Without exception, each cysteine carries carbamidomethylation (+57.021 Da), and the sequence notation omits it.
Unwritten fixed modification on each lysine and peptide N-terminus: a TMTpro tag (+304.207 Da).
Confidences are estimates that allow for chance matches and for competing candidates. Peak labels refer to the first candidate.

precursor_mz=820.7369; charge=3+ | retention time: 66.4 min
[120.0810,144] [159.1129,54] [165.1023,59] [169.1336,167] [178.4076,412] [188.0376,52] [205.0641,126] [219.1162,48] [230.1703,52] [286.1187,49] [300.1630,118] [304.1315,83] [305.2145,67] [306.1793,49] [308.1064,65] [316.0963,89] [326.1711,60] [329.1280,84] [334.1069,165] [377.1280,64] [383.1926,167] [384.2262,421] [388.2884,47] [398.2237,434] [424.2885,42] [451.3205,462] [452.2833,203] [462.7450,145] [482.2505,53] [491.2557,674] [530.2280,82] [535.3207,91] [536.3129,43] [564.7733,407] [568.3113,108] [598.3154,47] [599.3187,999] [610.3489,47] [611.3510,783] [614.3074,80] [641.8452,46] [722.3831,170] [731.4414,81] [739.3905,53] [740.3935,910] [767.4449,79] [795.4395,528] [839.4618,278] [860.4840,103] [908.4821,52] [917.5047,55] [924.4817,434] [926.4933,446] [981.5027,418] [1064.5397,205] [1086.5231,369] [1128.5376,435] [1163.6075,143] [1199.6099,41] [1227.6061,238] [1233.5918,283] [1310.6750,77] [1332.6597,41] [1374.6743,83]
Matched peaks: {"451.3205": "y1", "611.3510": "y2", "306.1793": "y2(2+)", "740.3935": "y3", "839.4618": "y4", "926.4933": "y5", "1086.5231": "y6", "1233.5918": "y7", "1332.6597": "y8", "452.2833": "b1", "599.3187": "b2", "795.4395": "b4", "924.4817": "b5", "981.5027": "b6", "1128.5376": "b7", "1227.6061": "b8", "1374.6743": "b9", "722.3831": "y3-18", "908.4821": "y5-18", "535.3207": "b2-64", "731.4414": "b4-64", "860.4840": "b5-64", "917.5047": "b6-64", "1064.5397": "b7-64", "1163.6075": "b8-64", "1310.6750": "b9-64", "424.2885": "a1", "767.4449": "a4", "1199.6099": "a8", "205.0641": "int. GM[Oxidation]", "304.1315": "int. GM[Oxidation]V", "308.1064": "int. FC", "316.0963": "int. EGM[Oxidation]-18", "326.1711": "int. PVE", "334.1069": "int. EGM[Oxidation]", "383.1926": "int. PVEG", "530.2280": "int. PVEGM[Oxidation]", "120.0810": "immonium F", "305.2145": "tag ion"}
Interpretation: FM[Oxidation]PVEGM[Oxidation]VFCSVECK
Estimated confidence: 99%
Modified residues: oxidation on M2 and oxidation on M7
Formula: C95[13C]14H172N20[15N]4O31S4
Calculated mass: 2459.1854 Da
Backbone bonds with an ion: 13 of 14
Taxon: Homo sapiens
Precursor neutral mass: 2459.189 Da
Residues whose order the peaks leave open: P3-V4

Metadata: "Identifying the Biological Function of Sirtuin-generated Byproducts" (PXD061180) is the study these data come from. Sample species: Homo sapiens. Enzyme: trypsin. Instrument: Orbitrap Fusion Lumos (fragmentation by HCD).